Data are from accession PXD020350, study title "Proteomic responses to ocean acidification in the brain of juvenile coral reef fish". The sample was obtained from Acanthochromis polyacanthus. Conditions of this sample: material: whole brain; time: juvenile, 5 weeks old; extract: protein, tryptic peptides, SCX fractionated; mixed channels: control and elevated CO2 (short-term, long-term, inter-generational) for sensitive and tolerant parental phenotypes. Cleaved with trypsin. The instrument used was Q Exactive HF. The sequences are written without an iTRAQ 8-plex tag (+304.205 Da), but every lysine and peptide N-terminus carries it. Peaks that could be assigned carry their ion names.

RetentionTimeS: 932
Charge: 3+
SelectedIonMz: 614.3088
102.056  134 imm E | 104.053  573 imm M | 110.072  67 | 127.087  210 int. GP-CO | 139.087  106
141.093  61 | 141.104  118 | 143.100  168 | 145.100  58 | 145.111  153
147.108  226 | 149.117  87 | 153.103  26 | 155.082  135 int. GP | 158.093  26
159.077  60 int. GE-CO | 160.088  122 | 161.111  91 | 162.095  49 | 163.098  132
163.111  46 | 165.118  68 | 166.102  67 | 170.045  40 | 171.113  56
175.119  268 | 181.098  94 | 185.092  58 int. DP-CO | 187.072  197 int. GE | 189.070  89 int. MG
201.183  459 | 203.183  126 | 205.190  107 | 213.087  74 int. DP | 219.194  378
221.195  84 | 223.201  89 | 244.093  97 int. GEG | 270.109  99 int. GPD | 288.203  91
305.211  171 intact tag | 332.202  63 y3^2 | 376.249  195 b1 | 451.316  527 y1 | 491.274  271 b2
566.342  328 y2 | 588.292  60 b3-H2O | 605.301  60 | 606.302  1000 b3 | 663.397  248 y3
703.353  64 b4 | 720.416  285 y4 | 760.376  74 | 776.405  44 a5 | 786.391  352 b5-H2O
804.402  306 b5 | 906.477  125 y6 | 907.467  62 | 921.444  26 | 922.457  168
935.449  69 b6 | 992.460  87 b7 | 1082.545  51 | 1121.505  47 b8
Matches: {"ADDPTMGEGPDK": "99%"}
Modifications: only the fixed ones; Precursor mass error: -4.8 ppm; Matched intensity: 60%; Backbone bonds with an ion: 11 of 11; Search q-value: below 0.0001; Residues whose order the peaks leave open: none